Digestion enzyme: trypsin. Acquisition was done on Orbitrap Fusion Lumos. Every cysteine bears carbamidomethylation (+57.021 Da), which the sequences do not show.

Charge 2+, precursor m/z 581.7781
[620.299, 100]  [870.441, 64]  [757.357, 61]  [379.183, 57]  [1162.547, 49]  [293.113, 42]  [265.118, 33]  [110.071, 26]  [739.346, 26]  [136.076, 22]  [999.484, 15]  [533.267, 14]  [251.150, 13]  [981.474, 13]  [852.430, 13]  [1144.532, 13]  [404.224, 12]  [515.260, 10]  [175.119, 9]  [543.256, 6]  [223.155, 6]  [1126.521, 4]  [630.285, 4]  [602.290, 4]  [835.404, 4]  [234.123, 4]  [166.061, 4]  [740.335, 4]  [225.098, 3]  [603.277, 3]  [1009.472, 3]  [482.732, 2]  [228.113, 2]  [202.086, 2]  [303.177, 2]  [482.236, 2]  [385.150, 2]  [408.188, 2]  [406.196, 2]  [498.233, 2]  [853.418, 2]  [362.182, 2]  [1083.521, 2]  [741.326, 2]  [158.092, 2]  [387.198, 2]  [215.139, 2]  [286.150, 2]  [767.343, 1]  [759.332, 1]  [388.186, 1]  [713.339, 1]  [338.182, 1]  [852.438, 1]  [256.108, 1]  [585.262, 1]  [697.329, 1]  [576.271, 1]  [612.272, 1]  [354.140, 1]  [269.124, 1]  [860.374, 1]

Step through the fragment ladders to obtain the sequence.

Precursor record: m/z 581.7781 | charge 2+ | neutral mass 1161.542 Da.

Here is the y series, read from the C-terminus and starting from water plus a proton (19.018):
y1 175.119: +156.101 = R
y2 303.177: +128.058 = Q
y3 404.224: +101.047 = T
y4 533.267: +129.043 = E
y5 620.299: +87.032 = S
y6 757.357: +137.058 = H
y7 870.441: +113.084 = L/I
y8 999.484: +129.043 = E
Spacing between the final y ion and MH+: 163.06 = Y

b series from the N-terminal end, starting value H+ (1.007):
b2 293.113: +292.106 = perhaps E + Y (order unknown)
b3 406.196: +113.083 = L/I
b4 543.256: +137.060 = H
b5 630.285: +87.029 = S
b6 759.332: +129.047 = E
b7 860.374: +101.042 = T
Final b -> MH+ less water: 284.16 = perhaps Q + R (order unknown)

YELHSETQR, calculated mass 1161.541 Da, is the peptide that was matched. Caveat: nothing in these steps tells L from I.

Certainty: 0.99
Peak identities: 175.12 (y1+) | 303.18 (y2+) | 404.22 (y3+) | 533.27 (y4+) | 620.30 (y5+) | 757.36 (y6+) | 379.18 (y6++) | 870.44 (y7+) | 999.48 (y8+) | 293.11 (b2+) | 406.20 (b3+) | 543.26 (b4+) | 630.29 (b5+) | 759.33 (b6+) | 860.37 (b7+) | 158.09 (y1-NH3+) | 286.15 (y2-NH3+) | 387.20 (y3-NH3+) | 515.26 (y4-H2O+) | 602.29 (y5-H2O+) | 603.28 (y5-NH3+) | 739.35 (y6-H2O+) | 740.34 (y6-NH3+) | 852.43 (y7-H2O+) | 853.42 (y7-NH3+) | 981.47 (y8-H2O+) | 388.19 (b3-H2O+) | 612.27 (b5-H2O+) | 741.33 (b6-H2O+) | 265.12 (a2+) | 1162.55 (p+) | 223.16 (LH-CO internal) | 225.10 (HS internal) | 251.15 (LH internal) | 338.18 (LHS internal) | 354.14 (HSE internal) | 110.07 (imm H) | 136.08 (imm Y)